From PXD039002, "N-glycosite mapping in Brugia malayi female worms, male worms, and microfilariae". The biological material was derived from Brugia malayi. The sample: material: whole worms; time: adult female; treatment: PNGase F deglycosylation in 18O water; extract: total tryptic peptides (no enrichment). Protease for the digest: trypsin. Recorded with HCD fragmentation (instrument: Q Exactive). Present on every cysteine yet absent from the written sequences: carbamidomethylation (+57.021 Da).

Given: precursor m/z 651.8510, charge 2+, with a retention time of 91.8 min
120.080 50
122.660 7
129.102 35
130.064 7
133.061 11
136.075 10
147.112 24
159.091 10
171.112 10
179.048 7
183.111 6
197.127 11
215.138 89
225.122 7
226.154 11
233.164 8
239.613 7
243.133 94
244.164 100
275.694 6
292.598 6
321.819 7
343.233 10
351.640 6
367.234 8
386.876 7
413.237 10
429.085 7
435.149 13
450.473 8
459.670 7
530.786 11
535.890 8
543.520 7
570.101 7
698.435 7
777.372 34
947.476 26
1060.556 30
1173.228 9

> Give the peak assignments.
120.080	immonium F
129.102	y(1)-H2O
147.112	y(1)
171.112	int IG
197.127	int VP
215.138	a(2)
225.122	b(2)-H2O
226.154	y(2)-H2O
243.133	b(2)
244.164	y(2)
343.233	y(3)
413.237	b(4)
435.149	int FGN(+0.98)D
530.786	y(10)^2
777.372	y(7)
947.476	y(9)
1060.556	y(10)

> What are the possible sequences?
IEIGLFGN(+0.98)DVPK, 90%

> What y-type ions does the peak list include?
y1, y2, y3, y7, y9 and y10.

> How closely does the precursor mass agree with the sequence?
With a calculated m/z of 651.8506, the error comes to +0.6 ppm.

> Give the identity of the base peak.
m/z 244.164 is assigned as y(2), that is, the last 2 residues (PK), charge 1+.